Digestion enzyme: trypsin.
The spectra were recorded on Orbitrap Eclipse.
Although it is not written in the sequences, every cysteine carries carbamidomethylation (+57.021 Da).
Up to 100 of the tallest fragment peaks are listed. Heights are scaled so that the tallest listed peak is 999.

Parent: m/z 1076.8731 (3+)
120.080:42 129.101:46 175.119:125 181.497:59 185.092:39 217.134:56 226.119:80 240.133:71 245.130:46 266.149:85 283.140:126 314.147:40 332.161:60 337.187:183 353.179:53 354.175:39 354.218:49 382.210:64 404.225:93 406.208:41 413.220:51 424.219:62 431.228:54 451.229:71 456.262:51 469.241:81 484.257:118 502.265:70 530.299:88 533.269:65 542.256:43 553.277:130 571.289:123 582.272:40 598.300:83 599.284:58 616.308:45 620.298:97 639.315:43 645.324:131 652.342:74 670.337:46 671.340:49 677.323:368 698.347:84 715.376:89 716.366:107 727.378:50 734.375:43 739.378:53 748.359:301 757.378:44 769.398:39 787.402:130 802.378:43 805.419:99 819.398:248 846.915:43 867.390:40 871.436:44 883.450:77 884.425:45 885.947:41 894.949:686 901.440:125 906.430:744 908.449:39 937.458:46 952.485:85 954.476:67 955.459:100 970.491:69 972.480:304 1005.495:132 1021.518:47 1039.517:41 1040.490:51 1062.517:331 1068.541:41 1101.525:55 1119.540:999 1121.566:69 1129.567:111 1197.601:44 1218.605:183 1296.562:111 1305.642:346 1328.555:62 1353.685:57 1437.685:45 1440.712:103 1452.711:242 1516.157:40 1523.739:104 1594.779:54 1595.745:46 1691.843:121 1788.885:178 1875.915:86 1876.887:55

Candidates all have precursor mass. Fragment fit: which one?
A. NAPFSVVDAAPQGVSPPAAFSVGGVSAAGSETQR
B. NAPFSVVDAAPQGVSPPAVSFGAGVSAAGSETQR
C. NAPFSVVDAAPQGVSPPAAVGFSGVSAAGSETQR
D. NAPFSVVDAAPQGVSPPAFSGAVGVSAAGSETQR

A = NAPFSVVDAAPQGVSPPAAFSVGGVSAAGSETQR. Series b and y, matched ions: 28 for A, 24 for B, 25 for C and 25 for D.

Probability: 99%
Labelled peaks: y1 = 175.119; y3 = 404.225; y4 = 533.269; y5 = 620.298; y6 = 677.323; y7 = 748.359; y8 = 819.398; y9 = 906.430; y10 = 1005.495; y11 = 1062.517; y12 = 1119.540; y13 = 1218.605; y14 = 1305.642; y15 = 1452.711; y16 = 1523.739; y17 = 1594.779; y18 = 1691.843; y19 = 1788.885; y19^2 = 894.949; y20 = 1875.915; b3 = 283.140; b6 = 616.308; b7 = 715.376; b9 = 901.440; b10 = 972.480; b12 = 1197.601; b14 = 1353.685; b15 = 1440.712; y8-NH3 = 802.378; y12-H2O = 1101.525; y19-H2O^2 = 885.947; b6-H2O = 598.300; b6-NH3 = 599.284; b7-NH3 = 698.347; b9-NH3 = 884.425; b10-H2O = 954.476; b10-NH3 = 955.459; int(SP) = 185.092; int(PF-CO) = 217.134; int(PQ) = 226.119; int(AAP) = 240.133; int(PF) = 245.130; int(PPA) = 266.149; int(PFS-H2O) = 314.147; int(PFS) = 332.161; int(PPAA) = 337.187; int(SPPA) = 353.179; int(APQG) = 354.175; int(PQGV) = 382.210; int(PFSV) = 431.228; int(PQGVS) = 469.241; int(PPAAF) = 484.257; int(PFSVV) = 530.299; int(PPAAFS) = 571.289; int(PFSVVD) = 645.324; imm(F) = 120.080